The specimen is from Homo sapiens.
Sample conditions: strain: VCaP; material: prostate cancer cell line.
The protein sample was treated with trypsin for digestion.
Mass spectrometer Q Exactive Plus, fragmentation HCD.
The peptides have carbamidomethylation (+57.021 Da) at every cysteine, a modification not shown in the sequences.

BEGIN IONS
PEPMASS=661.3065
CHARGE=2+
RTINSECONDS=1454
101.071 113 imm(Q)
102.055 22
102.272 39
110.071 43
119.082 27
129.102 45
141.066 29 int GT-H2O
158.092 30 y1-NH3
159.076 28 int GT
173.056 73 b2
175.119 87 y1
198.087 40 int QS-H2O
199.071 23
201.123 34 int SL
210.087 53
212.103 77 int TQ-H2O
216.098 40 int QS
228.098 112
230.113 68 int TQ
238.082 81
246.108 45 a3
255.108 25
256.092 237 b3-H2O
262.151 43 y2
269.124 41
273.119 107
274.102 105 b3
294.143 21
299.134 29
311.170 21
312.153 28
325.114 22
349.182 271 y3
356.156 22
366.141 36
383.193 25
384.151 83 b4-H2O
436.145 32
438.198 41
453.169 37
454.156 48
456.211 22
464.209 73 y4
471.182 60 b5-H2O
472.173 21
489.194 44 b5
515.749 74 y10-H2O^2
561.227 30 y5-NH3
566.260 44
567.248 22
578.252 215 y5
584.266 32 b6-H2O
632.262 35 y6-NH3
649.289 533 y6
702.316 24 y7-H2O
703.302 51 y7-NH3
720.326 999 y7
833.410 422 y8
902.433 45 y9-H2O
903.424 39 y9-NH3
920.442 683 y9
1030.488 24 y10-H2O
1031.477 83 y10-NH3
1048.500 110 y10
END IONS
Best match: DGTQSLAANDSSR
Confidence in the match: confident
Competing matches: none found
Mods: none | Theoretical neutral mass: 1320.5906 Da | Precursor error: +5.9 ppm | Backbone bonds with an ion: 11 of 12 | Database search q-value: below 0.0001 | From protein: Protein DOP1B (DOP1B, Q9Y3R5) | Protein's organism: Homo sapiens | Neutral mass: 1320.598 Da | Order not shown by the fragments: D1-G2